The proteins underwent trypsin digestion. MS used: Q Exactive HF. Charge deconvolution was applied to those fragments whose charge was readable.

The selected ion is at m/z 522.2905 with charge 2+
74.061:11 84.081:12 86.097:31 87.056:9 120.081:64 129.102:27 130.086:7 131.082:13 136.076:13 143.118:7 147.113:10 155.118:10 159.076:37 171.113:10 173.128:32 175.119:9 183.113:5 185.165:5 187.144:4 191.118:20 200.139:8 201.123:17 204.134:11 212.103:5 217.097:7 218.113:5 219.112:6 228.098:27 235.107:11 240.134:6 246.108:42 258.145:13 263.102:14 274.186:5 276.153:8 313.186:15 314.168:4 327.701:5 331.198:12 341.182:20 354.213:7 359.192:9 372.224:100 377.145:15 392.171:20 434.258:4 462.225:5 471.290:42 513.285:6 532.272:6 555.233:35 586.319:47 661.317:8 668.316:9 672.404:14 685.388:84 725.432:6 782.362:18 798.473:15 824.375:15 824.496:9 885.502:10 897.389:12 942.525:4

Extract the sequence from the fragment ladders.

The precursor is at m/z 522.2905, its charge is 2+, and its neutral mass is 1042.566 Da.

y ions in order from the C-terminus, measured from water plus a proton (19.018):
y1 147.113: +128.095 = K
y2 204.134: +57.021 = G
y4 372.224: +168.090 = a gap that could be A + P
y5 471.290: +99.066 = V
y6 586.319: +115.029 = D
y7 685.388: +99.069 = V
y8 798.473: +113.085 = L/I
y9 885.502: +87.029 = S
y10 942.525: +57.023 = G
Between the last y ion and the whole peptide (MH+): 101.05 = T

b series, read from the N-terminus, starting from a proton (1.007):
b2 159.076: +158.069 = a gap that could be A + S, or G + T
b3 246.108: +87.032 = S
b4 359.192: +113.084 = L/I

Combined: TGSLVDV{168.090}GK. These steps give only the mass of each gap. Leu and Ile weigh the same, so both are written L.

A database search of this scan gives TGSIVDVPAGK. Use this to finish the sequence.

The gap of 168.090 is PA, calculated 168.090.
Total: 1042.566 Da calculated, 1042.566 Da from the precursor.

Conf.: 99%
Assignments: a1 74.061 | imm. K-NH3 84.081 | imm. L/I 86.097 | y1-H2O 129.102 | y1-NH3 130.086 | a2 131.082 | y1 147.113 | b2 159.076 | internal SI-CO 173.128 | internal SI-H2O 183.113 | internal SI 201.123 | y2 204.134 | a3 218.113 | b3-H2O 228.098 | b3 246.108 | y3-NH3 258.145 | internal VDV 314.168 | a4 331.198 | b4-H2O 341.182 | y4-H2O 354.213 | b4 359.192 | y4 372.224 | y5 471.290 | precursor-H2O++ 513.285 | y6 586.319 | y7 685.388 | y8 798.473 | y9 885.502 | y10 942.525